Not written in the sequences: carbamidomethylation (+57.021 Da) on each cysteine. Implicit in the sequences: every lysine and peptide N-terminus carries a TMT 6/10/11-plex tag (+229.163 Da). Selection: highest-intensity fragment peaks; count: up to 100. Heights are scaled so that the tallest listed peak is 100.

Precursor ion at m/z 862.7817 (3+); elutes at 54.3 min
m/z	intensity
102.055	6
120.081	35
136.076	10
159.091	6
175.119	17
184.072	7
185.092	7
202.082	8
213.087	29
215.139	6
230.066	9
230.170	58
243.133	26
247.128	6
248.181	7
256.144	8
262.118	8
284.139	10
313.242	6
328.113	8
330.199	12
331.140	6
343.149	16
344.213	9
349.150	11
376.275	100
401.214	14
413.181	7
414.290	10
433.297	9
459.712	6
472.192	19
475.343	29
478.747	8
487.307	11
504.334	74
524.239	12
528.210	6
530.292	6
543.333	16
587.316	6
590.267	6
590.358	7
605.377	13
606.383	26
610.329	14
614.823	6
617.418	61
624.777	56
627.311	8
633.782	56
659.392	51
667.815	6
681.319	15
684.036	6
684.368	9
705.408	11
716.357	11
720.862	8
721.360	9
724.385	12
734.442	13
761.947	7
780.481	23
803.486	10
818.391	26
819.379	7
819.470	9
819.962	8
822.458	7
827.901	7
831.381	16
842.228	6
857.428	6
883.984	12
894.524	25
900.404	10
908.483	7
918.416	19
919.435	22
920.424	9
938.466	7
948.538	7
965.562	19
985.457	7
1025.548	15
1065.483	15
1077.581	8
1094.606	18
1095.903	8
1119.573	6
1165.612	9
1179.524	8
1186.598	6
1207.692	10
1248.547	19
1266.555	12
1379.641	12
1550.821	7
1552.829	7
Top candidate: NWGEDSFNSLLEANYLQK
Certainty: high
Modified residues: only the fixed ones | Precursor error: +2.5 ppm | Intensity explained: 42% | Precursor neutral mass: 2585.323 Da | Residues whose order the peaks leave open: none
Explained peaks: 376.275 -> y1, 504.334 -> y2, 617.418 -> y3, 230.170 -> tag ion, 120.081 -> immonium F, 894.524 -> y5, 780.481 -> y4, 965.562 -> y6, 1248.547 -> b9-H2O, 918.416 -> b6, 1094.606 -> y7, 831.381 -> b5, 1065.483 -> b7, 1266.555 -> b9, 1379.641 -> b10, 487.307 -> y2-NH3, 349.150 -> int. SFN, 716.357 -> b4, 1207.692 -> y8, 900.404 -> b6-H2O, 136.076 -> immonium Y, 344.213 -> b1, 1077.581 -> y7-NH3, 1179.524 -> b8, 948.538 -> y6-NH3, 530.292 -> b2, 331.140 -> int. SFN-H2O, 102.055 -> immonium E, 159.091 -> immonium W, 587.316 -> b3

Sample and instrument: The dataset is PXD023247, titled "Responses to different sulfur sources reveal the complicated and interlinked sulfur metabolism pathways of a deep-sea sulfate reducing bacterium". Taxon: Oceanidesulfovibrio marinus. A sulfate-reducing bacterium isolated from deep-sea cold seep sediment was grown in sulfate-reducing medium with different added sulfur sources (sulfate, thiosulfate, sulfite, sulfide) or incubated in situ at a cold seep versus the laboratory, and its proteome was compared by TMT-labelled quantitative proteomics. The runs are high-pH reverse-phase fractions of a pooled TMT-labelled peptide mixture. Sample details: run type: fraction series; strain: CS1; material: cells. Digestion: trypsin. The fragmentation method was HCD, and the measurements were made on Q Exactive Plus.